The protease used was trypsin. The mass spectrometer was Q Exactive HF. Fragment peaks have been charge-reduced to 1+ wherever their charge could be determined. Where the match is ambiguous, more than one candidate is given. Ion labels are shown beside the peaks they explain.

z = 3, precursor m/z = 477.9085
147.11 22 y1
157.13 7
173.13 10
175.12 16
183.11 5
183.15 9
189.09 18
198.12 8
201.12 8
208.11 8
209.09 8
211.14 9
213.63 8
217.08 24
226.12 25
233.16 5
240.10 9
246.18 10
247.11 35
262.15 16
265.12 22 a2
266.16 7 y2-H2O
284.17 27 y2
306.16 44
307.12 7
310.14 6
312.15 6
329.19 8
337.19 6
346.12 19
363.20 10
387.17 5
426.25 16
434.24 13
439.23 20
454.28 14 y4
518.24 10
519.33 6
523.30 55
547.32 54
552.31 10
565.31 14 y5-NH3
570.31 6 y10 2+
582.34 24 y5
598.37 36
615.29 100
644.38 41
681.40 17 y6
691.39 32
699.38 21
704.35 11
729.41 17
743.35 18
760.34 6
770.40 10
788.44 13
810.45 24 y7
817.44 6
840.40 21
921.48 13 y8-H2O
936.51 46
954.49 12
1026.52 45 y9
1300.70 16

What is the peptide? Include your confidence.
* EYLSEEVQAVHK	near certain, 99%

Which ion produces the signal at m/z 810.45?
Ion y7 is the peak at m/z 810.45: the last 7 residues (EVQAVHK), charge 1+.